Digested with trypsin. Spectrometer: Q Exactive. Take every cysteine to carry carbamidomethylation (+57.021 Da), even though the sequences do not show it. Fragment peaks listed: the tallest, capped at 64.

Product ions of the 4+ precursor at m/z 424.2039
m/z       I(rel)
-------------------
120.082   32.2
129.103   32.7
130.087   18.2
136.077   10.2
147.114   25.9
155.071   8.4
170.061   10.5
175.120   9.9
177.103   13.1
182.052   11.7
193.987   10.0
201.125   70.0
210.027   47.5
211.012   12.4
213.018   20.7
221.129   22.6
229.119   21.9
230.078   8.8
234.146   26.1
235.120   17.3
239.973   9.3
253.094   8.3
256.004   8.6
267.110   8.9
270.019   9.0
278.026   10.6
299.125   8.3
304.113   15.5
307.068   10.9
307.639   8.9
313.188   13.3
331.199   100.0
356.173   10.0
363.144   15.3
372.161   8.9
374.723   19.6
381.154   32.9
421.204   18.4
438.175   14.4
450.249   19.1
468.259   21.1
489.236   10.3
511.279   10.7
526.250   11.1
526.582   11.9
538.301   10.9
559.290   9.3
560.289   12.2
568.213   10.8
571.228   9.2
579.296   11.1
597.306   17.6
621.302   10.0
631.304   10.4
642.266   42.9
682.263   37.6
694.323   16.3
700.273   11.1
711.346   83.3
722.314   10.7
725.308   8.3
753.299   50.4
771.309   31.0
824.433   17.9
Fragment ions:
F immonium 120.082
y1-H2O 129.103
y1-NH3 130.087
y1 147.114
a2 201.125
b2 229.119
internal DN 230.078
y2 234.146
internal HP 235.120
internal HD 253.094
internal EH 267.110
y3-H2O 313.188
y3 331.199
y6++ 356.173
internal NEH-H2O 363.144
internal NEH 381.154
y11+++ 421.204
internal HDNA 438.175
y4-H2O 450.249
y4 468.259
y13+++ 489.236
y5-H2O 579.296
y5 597.306
y11++ 631.304
y6-NH3 694.323
y6 711.346
y7 824.433
Best candidate: VEGFHDNALNEHPSK (confident)
Mods: none
Formula: C73H108N22O25
Calculated mass: 1692.7856 Da
Order taken from the database: V1-E2, G3-F4, H5-A8